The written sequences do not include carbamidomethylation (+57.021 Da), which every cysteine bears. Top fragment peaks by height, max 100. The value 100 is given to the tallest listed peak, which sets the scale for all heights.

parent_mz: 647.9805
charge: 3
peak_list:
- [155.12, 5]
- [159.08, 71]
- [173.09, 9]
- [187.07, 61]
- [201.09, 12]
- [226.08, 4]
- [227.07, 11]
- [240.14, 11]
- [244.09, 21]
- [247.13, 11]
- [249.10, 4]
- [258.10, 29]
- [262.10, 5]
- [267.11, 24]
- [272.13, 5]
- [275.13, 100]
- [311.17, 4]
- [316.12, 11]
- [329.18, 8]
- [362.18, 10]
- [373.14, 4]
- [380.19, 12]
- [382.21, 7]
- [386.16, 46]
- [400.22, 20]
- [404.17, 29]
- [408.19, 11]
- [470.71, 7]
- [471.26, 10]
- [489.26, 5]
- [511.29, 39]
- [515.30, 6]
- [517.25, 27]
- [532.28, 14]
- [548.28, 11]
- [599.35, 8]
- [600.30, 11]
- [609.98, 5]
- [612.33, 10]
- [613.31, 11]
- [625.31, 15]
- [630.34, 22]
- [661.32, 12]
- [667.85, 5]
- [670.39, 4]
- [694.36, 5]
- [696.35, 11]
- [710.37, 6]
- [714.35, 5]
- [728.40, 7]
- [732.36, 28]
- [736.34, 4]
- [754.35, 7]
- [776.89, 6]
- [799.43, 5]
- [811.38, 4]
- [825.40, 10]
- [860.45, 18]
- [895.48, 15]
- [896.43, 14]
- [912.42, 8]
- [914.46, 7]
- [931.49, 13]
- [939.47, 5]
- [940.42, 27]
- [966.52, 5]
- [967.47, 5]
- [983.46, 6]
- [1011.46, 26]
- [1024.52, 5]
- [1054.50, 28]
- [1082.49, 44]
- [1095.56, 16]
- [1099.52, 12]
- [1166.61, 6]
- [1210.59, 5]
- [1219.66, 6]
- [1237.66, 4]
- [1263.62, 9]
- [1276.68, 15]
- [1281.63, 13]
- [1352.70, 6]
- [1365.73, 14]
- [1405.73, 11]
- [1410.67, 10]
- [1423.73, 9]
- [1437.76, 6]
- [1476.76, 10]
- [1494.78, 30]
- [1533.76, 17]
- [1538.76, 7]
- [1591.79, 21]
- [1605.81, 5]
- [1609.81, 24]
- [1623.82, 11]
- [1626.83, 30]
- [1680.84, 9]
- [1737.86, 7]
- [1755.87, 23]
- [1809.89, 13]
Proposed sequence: DAEGPARNEAAKAEKAAEN - 0.99
Formula: C78H128N26O32
Calculated monoisotopic mass: 1940.9188 Da
Precursor error: +0.4 ppm
Share of listed intensity explained: 46%
Bonds covered: 14 of 18
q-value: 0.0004
From protein: Pre-rRNA-processing protein pro-1 (pro-1, Q22006)
Residues: 411-429
Protein's organism: Caenorhabditis elegans
Precursor neutral mass: 1940.920 Da
Termini: one end was not made by the enzyme
Marked peaks:
* 262.10 = y2
* 532.28 = y5
* 661.32 = y6
* 732.36 = y7
* 860.45 = y8
* 931.49 = y9
* 1626.83 = y16
* 1755.87 = y17
* 187.07 = b2
* 316.12 = b3
* 373.14 = b4
* 811.38 = b8
* 940.42 = b9
* 470.71 = b9^2
* 1011.46 = b10
* 1082.49 = b11
* 1210.59 = b12
* 1281.63 = b13
* 1410.67 = b14
* 1538.76 = b15
* 1609.81 = b16
* 1680.84 = b17
* 1809.89 = b18
* 244.09 = y2-H2O
* 714.35 = y7-H2O
* 914.46 = y9-NH3
* 776.89 = y15-NH3^2
* 1737.86 = y17-H2O
* 1263.62 = b13-H2O
* 1591.79 = b16-H2O
* 896.43 = b18-H2O^2
* 159.08 = a2
* 912.42 = a9
* 983.46 = a10
* 1054.50 = a11
* 173.09 = int AE-CO
* 201.09 = int AE
* 272.13 = int EAA
* 311.17 = int KAE-H2O
* 329.18 = int KAE
* 400.22 = int EAAK

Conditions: Species: Caenorhabditis elegans. Recorded for this sample: strain: syp-4::ha(ie29); gfp::cosa-1(meIs8); genotype: HA-tagged SYP-4, GFP-tagged COSA-1; material: meiotic nuclei from germline; time: young adult (48 hours after L1); medium: peptone-enriched nematode growth medium with E. coli OP50; treatment: bait: anti-HA antibody (SYP-4::HA); extract: anti-HA immunoprecipitation, in-gel digestion. Protease: chymotrypsin.